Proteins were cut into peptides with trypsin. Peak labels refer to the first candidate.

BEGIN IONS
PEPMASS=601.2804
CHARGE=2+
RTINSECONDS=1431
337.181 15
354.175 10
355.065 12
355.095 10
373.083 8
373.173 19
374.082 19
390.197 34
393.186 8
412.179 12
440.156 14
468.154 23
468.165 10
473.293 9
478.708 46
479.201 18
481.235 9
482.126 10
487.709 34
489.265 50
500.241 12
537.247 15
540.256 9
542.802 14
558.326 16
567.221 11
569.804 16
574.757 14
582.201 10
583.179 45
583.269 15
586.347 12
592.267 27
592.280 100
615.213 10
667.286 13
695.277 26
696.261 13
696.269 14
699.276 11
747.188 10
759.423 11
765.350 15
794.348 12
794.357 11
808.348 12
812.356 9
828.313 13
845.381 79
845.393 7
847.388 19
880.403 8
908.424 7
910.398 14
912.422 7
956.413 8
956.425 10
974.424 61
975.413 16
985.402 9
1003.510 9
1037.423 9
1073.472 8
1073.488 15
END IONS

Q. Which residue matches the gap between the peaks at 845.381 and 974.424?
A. The spacing of 129.043 matches glutamate (E), whose residue mass is 129.043.

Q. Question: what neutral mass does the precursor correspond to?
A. The neutral mass is 1200.546 Da, from (m/z − 1.00728) × 2.

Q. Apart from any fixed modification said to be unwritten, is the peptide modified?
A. Yes, the peptide has phosphorylation on Y4.

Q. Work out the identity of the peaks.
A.
390.197	y3 +NEK
489.265	y4 +V
845.381	y6 +Y(ph)L
974.424	y7 +E
487.709	y7^2
1073.488	y8 +V
537.247	y8^2
812.356	b6
373.173	y3-17
956.413	y7-18
478.708	y7-18^2
479.201	y7-17^2
583.179	b4-17
695.277	b5-18
696.261	b5-17
794.348	b6-18
1037.423	b8-18

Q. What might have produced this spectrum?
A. QVEY(ph)LVNEK
Match confidence: 99%

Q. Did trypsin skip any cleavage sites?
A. None.